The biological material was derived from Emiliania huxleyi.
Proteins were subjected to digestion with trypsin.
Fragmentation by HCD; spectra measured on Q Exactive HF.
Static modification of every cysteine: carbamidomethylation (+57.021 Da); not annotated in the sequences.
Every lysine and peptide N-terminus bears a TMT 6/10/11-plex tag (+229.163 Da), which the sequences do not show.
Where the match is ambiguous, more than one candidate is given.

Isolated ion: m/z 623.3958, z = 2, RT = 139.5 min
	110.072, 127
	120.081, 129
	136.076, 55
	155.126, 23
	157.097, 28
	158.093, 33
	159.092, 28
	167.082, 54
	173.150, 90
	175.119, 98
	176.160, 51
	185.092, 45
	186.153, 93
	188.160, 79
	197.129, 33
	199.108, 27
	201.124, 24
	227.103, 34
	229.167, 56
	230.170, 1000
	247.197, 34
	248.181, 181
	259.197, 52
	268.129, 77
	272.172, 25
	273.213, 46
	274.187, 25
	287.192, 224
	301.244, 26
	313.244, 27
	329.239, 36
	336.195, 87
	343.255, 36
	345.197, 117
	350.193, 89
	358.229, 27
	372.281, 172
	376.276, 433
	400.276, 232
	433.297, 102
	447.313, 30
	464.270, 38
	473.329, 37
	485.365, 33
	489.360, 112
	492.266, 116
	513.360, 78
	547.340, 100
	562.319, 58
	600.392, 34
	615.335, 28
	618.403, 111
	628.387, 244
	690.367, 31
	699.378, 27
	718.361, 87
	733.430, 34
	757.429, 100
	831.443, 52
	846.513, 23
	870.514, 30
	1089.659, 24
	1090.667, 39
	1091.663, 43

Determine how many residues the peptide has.
Residues: 7.

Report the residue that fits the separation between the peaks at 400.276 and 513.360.
Taking the difference yields 113.084, in agreement with leucine or isoleucine (L/I), residue mass 113.084.

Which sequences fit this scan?
GLIDEIK (99%)

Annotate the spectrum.
- 230.170: tag ion
- 259.197: a1
- 287.192: b1
- 372.281: a2
- 376.276: y1
- 400.276: b2
- 485.365: a3
- 489.360: y2
- 513.360: b3
- 600.392: y3-H2O
- 618.403: y3
- 628.387: b4
- 733.430: y4
- 757.429: b5
- 846.513: y5
- 870.514: b6

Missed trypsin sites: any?
No.

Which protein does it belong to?
TIR domain-containing protein (EMIHUDRAFT_451815, R1E0D0), residues 36 to 42; it is shared, with other genes numbering 1.